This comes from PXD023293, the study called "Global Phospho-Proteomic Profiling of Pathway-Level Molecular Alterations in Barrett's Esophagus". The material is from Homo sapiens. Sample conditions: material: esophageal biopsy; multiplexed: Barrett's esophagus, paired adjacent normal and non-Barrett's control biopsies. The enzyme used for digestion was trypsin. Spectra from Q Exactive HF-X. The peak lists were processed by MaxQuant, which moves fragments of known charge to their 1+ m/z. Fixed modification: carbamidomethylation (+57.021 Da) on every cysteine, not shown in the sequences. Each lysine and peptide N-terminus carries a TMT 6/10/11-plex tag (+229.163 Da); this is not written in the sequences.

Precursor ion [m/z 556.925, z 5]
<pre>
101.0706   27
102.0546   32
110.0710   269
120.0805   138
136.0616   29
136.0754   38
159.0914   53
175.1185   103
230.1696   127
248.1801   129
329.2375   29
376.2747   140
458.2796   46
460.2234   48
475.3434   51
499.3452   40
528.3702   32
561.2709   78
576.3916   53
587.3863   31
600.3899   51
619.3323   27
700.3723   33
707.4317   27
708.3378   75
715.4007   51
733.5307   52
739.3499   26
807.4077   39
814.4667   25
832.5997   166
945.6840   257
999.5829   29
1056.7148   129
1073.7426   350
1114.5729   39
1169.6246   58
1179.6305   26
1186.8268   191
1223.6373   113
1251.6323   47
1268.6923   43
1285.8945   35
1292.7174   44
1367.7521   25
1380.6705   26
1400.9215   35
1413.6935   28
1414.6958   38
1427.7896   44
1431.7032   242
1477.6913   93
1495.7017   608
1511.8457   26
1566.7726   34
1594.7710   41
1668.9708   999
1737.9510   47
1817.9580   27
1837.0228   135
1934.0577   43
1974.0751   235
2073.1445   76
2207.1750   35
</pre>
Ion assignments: y1 376.2747 | y2 733.5307 | y3 832.5997 | y4 945.6840 | y5 1073.7426 | y6 1186.8268 | y7 1285.8945 | y8 1400.9215 | b1 329.2375 | b3 499.3452 | b4 600.3899 | b8 1114.5729 | b9 1251.6323 | b10 1380.6705 | b11 1495.7017 | b12 1594.7710 | y5-NH3 1056.7148 | b11-CH4SO 1431.7032 | b11-H2O 1477.6913 | b11-H2O(2+) 739.3499 | a9 1223.6373 | a12 1566.7726 | imm. Q 101.0706 | imm. E 102.0546 | imm. H 110.0710 | cleaved tag 230.1696
Call: VGLTHTM(ox)EHEDVIQIVKK [0.99]
Calculated mass: 2779.5875 Da; Bond coverage: 13 of 17; Protein: Developmentally-regulated GTP-binding protein 2 (DRG2, P55039); Residues the ladder does not order: G2-L3, H5-E8